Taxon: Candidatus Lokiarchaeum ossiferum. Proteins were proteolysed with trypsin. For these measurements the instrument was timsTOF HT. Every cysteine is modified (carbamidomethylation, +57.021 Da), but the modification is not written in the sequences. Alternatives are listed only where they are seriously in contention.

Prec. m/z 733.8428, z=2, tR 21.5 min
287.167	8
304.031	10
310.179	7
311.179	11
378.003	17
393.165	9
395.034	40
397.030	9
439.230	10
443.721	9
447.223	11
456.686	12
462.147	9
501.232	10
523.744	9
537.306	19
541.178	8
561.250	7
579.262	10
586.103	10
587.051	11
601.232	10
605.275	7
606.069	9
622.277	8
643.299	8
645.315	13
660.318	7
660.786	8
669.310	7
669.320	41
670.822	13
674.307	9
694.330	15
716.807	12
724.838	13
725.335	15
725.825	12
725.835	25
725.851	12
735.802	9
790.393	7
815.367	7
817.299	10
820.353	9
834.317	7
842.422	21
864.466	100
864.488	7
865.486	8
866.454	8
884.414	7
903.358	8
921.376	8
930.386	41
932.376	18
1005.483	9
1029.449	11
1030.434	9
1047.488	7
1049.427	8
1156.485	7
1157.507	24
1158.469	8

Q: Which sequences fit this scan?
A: EIREDGDDVQYK
How sure: high

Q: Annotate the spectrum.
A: b8 = 930.386; y11²⁺ = 669.320; precursor-NH3²⁺ isotope = 725.835; b10 = 1157.507; y4 = 537.306; precursor-NH3²⁺ = 725.335; precursor-H2O²⁺ = 724.838; b8-H2O²⁺ = 456.686; b9 = 1029.449; b10²⁺ = 579.262; b5 = 643.299; b11²⁺ = 660.786; y11-H2O²⁺ = 660.318; y2 = 310.179; b7 = 815.367

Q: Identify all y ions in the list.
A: y2, y4 and y11.

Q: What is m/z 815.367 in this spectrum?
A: The peak at m/z 815.367 is assigned to b7, which represents the first 7 residues (EIREDGD), charge 1+.